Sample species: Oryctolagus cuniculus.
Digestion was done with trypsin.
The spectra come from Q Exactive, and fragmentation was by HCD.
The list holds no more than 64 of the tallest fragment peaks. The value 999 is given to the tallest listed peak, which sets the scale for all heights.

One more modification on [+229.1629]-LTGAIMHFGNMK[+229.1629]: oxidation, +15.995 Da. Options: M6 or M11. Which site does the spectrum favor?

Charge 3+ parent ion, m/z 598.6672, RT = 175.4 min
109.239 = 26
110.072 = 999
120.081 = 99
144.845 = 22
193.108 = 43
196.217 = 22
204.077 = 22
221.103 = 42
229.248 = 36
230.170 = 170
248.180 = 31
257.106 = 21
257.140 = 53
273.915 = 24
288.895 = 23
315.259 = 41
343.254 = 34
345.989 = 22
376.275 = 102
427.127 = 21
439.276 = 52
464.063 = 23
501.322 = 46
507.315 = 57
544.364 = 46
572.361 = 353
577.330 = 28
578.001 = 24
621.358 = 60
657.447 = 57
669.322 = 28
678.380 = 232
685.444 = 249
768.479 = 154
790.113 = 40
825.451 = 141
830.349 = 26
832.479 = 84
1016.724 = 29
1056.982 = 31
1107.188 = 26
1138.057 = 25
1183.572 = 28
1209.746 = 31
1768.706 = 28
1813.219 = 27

It sits on M6: [+229.1629]-LTGAIM[+15.9949]HFGNMK[+229.1629]. The evidence from y4 at 678.380, y5 at 825.451 and b6 at 832.479 fits M6 and not M11.

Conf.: near certain, 99%
Marked peaks: immonium H at 110.072 | immonium F at 120.081 | cleaved tag at 230.170 | a1 at 315.259 | b1 at 343.254 | y1 at 376.275 | b3 at 501.322 | y2 at 507.315 | a4 at 544.364 | b4 at 572.361 | p-CH4SO 3+ at 577.330 | y3 at 621.358 | a5 at 657.447 | y4 at 678.380 | b5 at 685.444 | b6-CH4SO at 768.479 | y5 at 825.451 | b6 at 832.479